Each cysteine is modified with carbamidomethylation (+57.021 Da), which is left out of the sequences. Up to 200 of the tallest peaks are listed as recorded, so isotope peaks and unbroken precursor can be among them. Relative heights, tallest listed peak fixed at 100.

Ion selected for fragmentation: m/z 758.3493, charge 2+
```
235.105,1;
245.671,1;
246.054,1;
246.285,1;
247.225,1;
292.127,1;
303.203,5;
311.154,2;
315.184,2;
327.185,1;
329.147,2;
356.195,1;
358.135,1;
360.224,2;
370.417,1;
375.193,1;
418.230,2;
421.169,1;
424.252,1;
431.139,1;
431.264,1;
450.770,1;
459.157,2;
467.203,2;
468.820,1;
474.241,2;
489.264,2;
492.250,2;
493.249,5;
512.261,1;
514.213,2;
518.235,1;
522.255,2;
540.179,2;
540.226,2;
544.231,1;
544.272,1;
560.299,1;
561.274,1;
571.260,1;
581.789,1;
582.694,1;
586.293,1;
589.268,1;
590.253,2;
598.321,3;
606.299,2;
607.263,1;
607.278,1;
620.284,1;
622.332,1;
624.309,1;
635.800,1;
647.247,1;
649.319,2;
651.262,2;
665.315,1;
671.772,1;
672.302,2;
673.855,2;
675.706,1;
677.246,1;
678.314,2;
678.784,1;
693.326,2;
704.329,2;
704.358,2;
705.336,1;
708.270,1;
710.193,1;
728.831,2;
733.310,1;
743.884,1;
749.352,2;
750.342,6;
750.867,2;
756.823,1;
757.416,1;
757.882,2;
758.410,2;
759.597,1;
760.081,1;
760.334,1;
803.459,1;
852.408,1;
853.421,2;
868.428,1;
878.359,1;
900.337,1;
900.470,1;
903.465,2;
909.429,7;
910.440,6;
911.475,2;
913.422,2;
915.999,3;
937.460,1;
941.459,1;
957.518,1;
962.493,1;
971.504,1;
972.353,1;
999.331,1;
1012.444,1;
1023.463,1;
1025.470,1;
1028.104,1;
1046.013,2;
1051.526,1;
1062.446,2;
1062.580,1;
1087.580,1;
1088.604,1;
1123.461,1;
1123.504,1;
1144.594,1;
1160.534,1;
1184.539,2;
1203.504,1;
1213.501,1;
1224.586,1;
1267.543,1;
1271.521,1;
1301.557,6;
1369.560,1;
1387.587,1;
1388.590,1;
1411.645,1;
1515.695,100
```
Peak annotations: 303.20 [y3 +GVK]; 418.23 [y4 +D]; 489.26 [y5 +A]; 852.41 [y8 +FTD]; 909.43 [y9 +G]; 1387.59 [y13]; 492.25 [b4]; 607.28 [b5 +D]; 514.21 [b9^2]; 1213.50 [b11 +AD]; 607.26 [b11^2]; 586.29 [y6-H2O]; 474.24 [b4-H2O]; 589.27 [b5-H2O]; 590.25 [b5-NH3]; 749.35 [precursor-H2O^2]; 1515.70 [precursor]; 910.44 [y9 13C]; 1388.59 [y13 13C]
Top candidate: KSFEDGFTDADGVK, probability 0.90
Chemical formula: C66H98N16O25 | Taxon: Brucella abortus | Measured neutral mass: 1514.684 Da | Residues whose order the peaks leave open: S2-E4, F7-D9, G12-K14

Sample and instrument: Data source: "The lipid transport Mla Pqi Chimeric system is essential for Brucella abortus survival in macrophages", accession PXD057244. Organism(s): Brucella abortus. Recorded for this sample: material: cell lysate; extract: Strep-tag affinity pull-down of MpcA (MagStrep XT beads). Proteins were cut into peptides with trypsin. Mass spectrometer used: timsTOF Pro.